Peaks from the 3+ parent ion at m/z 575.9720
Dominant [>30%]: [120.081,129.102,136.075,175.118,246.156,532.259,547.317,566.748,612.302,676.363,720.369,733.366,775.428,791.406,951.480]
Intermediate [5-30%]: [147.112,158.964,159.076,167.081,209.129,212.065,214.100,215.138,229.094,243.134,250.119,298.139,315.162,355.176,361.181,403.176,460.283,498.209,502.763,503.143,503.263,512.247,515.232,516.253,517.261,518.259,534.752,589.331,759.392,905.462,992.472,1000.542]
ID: NNFRPPPQVESSVVR - 99%
Modified residues: none
Chemical formula: C75H120N24O23
Theoretical neutral mass: 1724.8958 Da
Precursor mass error: -1.0 ppm
Intensity explained: 41%
Protein match: Dimethyladenosine transferase (DIM1, P41819)
Location: 194-208
Measured neutral mass: 1724.894 Da
Residues whose order the peaks leave open: F3-R4, P7-Q8, S12-V14
Peak annotations: 120.081 = F immonium | 175.118 = y1 | 212.065 = b2-NH3 | 229.094 = b2 | 315.162 = b5++ | 355.176 = b6-NH3++ | 460.283 = y4 | 515.232 = b4-NH3 | 517.261 = b9-NH3++ | 532.259 = b4 | 547.317 = y5 | 676.363 = y6 | 775.428 = y7 | 951.480 = b8 | 1000.542 = y9

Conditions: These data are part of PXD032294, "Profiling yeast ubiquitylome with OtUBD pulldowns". The sample material stems from Saccharomyces cerevisiae. The sample: material: whole cell lysate, affinity pulldown eluate; medium: YPD; time: mid-exponential phase. The sample was digested using trypsin. The instrument was Q Exactive.